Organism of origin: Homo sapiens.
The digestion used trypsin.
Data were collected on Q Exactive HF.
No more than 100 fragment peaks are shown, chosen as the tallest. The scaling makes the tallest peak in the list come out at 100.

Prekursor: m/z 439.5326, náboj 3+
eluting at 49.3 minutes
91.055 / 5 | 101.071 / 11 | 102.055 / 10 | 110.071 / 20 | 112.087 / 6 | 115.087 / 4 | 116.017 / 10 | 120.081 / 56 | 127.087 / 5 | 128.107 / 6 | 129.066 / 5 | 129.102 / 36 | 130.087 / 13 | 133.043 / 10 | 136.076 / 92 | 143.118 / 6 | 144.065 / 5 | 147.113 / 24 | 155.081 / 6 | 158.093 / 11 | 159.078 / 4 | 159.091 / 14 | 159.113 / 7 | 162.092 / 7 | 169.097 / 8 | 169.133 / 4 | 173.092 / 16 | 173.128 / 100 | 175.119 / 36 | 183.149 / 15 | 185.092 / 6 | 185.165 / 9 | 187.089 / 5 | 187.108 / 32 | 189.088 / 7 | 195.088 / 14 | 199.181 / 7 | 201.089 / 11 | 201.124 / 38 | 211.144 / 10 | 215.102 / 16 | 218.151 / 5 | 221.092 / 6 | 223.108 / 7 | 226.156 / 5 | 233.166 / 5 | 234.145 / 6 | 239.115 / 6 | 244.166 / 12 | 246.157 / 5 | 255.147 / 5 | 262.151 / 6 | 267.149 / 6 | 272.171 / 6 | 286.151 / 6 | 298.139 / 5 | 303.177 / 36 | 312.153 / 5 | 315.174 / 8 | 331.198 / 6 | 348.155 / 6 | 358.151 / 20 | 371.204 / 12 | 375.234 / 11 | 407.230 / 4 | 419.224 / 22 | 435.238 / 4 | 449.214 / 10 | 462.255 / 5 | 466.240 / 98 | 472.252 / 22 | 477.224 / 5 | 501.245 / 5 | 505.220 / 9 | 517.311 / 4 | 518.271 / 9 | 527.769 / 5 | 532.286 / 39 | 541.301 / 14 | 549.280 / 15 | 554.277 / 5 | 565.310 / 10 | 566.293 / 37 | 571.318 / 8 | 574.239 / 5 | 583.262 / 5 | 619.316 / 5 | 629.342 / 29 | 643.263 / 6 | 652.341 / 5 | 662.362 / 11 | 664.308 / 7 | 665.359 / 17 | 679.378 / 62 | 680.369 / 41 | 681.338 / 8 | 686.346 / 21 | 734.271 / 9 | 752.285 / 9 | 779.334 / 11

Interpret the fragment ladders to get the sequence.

Precursor record: m/z 439.5326 | charge 3+ | neutral mass 1315.576 Da.

y ladder as read from the C-terminus, with water plus a proton (19.018) as the base:
y1 175.119: +156.101 = R
y2 246.157: +71.038 = A
y3 303.177: +57.020 = G
y4 466.240: +163.063 = Y
y5 565.310: +99.070 = V
y6 652.341: +87.031 = S
The whole peptide (MH+) lies 664.24 above the last y ion, matching a stretch of undetermined residues

For the b series, read from the N-terminus and start from a proton (1.007):
b2 195.088: +194.081 = a gap that could be G + H
b3 358.151: +163.063 = Y
b4 505.220: +147.069 = F
b6 752.285: +247.065 = a gap that could be C(+57.02) + S

The complement of y 652.341 lies 160.03 from b 505.220: C(+57.02)

These singly charged ions give only part of the sequence: [194.081 Da]YFC(+57.02)SVYGAR.

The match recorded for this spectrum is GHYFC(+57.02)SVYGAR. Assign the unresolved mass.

Gap 194.081 -> GH (194.080)
The peptide's calculated mass is 1315.577 Da.

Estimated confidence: 0.99
Peak assignments:
- immonium H, 110.071
- immonium R-NH3, 112.087
- immonium F, 120.081
- immonium C(cam), 133.043
- immonium Y, 136.076
- y1-NH3, 158.093
- y1, 175.119
- b2, 195.088
- y2, 246.157
- y3-NH3, 286.151
- y3, 303.177
- b3, 358.151
- y4-NH3, 449.214
- y4, 466.240
- a4, 477.224
- b4, 505.220
- y5, 565.310
- y6, 652.341
- b6-H2O, 734.271
- b6, 752.285
Probable second peptide in the scan: RVDTVDPPYPR (3+, m/z 438.90): y2 272.171, b3 371.204, y3 435.238, b4 472.252, y4 532.286, b5 571.318, y5 629.342, b6 686.346